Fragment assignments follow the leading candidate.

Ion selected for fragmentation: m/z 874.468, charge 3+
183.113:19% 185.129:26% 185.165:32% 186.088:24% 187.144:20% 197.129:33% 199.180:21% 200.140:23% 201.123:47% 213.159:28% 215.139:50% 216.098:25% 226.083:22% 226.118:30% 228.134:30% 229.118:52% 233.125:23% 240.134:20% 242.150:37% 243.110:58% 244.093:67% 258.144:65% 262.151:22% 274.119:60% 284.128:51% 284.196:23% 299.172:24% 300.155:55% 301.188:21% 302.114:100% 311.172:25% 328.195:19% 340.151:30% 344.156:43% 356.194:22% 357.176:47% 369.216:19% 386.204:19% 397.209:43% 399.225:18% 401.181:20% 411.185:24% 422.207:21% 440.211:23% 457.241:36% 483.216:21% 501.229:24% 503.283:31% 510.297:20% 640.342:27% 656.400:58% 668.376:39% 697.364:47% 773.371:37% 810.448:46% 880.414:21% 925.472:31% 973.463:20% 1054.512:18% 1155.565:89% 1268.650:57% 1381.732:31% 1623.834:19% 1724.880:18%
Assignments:
m/z 503.283: y(4)
m/z 640.342: y(5) +H
m/z 697.364: y(6) +G
m/z 810.448: y(7) +L
m/z 925.472: y(8) +D
m/z 1054.512: y(9) +E
m/z 1155.565: y(10) +T
m/z 1268.650: y(11) +I
m/z 1381.732: y(12) +L
m/z 1623.834: y(15) +GGQ
m/z 1724.880: y(16) +T
m/z 258.144: b(3) +SGL
m/z 386.204: b(4) +Q
m/z 501.229: b(5) +D
m/z 240.134: b(3)-18
m/z 483.216: b(5)-18
m/z 216.098: internal-TGG
m/z 243.110: internal-GGQ
m/z 284.196: internal-LAV
m/z 299.172: internal-GLQ
m/z 300.155: internal-DLA
m/z 344.156: internal-TGGQ
m/z 356.194: internal-GGQL
m/z 357.176: internal-LQD
m/z 399.225: internal-DLAV
Putative peptide: SGLQDLAVLTGGQLITEDLGHNLEK, probability 0.99
Modified residues: none
Calculated monoisotopic mass: 2620.3708 Da

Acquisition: The digesting enzyme was trypsin. Fragmentation technique: HCD.